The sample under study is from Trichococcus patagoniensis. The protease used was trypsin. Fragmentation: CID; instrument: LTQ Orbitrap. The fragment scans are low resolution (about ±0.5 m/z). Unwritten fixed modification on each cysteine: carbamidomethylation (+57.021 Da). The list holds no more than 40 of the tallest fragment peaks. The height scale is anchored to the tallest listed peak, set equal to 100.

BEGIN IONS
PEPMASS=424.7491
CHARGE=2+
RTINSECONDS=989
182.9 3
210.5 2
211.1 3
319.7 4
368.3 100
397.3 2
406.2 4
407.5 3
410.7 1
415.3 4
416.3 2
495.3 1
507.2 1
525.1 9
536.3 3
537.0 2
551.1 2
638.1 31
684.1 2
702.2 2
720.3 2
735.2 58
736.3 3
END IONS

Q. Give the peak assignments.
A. 397.3 -> y3 | 525.1 -> y4 | 638.1 -> y5 | 319.7 -> y5++ | 735.2 -> y6 | 368.3 -> y6++ | 211.1 -> b2 | 702.2 -> b6 | 182.9 -> a2 | 736.3 -> y6 13C

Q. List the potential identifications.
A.
  IPIQYSK, probability 99%

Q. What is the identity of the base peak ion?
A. m/z 368.3: y6++, the last 6 residues (PIQYSK), charge 2+.

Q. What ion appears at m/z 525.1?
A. Ion y4 is the peak at m/z 525.1: the last 4 residues (QYSK), charge 1+.

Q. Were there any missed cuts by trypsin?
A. No missed cleavages.

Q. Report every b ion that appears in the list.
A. b2 and b6.